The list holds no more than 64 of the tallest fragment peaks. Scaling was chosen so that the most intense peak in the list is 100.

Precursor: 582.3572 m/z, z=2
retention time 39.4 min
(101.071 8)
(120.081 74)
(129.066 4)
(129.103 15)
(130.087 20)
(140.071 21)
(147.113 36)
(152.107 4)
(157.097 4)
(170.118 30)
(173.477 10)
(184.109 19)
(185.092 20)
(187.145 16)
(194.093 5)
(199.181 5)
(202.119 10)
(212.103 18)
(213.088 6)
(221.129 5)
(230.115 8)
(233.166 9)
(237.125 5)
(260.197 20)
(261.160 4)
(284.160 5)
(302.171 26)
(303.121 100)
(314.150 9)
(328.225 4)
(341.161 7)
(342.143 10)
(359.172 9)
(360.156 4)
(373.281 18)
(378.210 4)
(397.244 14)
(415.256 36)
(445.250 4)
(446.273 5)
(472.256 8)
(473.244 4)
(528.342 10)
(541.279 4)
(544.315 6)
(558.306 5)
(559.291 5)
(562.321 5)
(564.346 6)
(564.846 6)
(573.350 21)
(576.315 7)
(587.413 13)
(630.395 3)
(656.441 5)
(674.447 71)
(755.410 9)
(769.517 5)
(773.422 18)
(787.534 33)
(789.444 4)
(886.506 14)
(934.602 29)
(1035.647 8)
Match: QTFLSK(hib)LIK 90%
Chemical formula: C55H94N12O15 | Theoretical neutral mass: 1162.6962 Da | Explained intensity: 64% | Bond coverage: 8 of 8 | Precursor neutral mass: 1162.700 Da
Fragment annotation: a1+ = 101.071; imm(F) = 120.081; y1-H2O+ = 129.103; y1-NH3+ = 130.087; y1+ = 147.113; a2+ = 202.119; b2-H2O+ = 212.103; b2-NH3+ = 213.088; b2+ = 230.115; internal-FL-CO = 233.166; y2+ = 260.197; internal-FL = 261.160; internal-SK(hib)-H2O = 284.160; internal-SK(hib) = 302.171; internal-K(hib)L = 328.225; b3-H2O+ = 359.172; b3-NH3+ = 360.156; y3+ = 373.281; internal-LSK(hib)-H2O = 397.244; internal-LSK(hib) = 415.256; b4-H2O+ = 472.256; b4-NH3+ = 473.244; internal-LSK(hib)L = 528.342; b5-H2O+ = 559.291; internal-FLSK(hib) = 562.321; prec-H2O++ = 573.350; y4+ = 587.413; y5-H2O+ = 656.441; y5+ = 674.447; y6-H2O+ = 769.517; b6-H2O+ = 773.422; y6+ = 787.534; b7-H2O+ = 886.506; y7+ = 934.602; y8+ = 1035.647

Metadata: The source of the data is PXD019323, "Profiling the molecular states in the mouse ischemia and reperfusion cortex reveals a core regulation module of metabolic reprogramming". The sample was obtained from Mus musculus. Proteolytic enzyme: trypsin. The instrument was Q Exactive Plus, and the fragmentation method was HCD.